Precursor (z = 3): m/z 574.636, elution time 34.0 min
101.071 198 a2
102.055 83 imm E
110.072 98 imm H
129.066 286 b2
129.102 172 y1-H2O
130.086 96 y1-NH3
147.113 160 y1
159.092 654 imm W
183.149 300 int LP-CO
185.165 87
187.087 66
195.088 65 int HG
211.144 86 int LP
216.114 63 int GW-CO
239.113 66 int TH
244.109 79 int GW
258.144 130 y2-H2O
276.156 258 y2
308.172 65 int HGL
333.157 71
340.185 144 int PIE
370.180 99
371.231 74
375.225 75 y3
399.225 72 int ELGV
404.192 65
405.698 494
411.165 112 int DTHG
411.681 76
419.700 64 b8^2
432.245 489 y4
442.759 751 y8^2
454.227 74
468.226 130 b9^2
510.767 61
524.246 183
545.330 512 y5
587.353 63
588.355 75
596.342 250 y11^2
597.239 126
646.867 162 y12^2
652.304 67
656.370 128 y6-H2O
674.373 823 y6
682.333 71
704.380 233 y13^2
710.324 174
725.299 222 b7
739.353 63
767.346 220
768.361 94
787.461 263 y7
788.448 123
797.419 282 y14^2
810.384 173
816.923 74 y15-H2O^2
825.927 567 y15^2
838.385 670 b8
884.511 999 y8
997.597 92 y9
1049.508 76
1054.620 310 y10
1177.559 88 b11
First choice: AGWDTHGLPIELGVEK (0.99)
Modified residues: none; Monoisotopic mass: 1720.8784 Da; Bonds covered: 15 of 15; Protein's organism: Cellulophaga lytica; Neutral mass: 1720.886 Da

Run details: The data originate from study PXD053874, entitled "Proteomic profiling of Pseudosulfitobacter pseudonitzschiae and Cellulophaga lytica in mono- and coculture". Species listed for the study: Cellulophaga lytica and Pseudosulfitobacter pseudonitzschiae. Experimental condition: material: cells from agar colonies; medium: RMAR agar (1.2% agar). Digestion was done with trypsin. Note that the data were acquired on Orbitrap Exploris 480 with HCD fragmentation.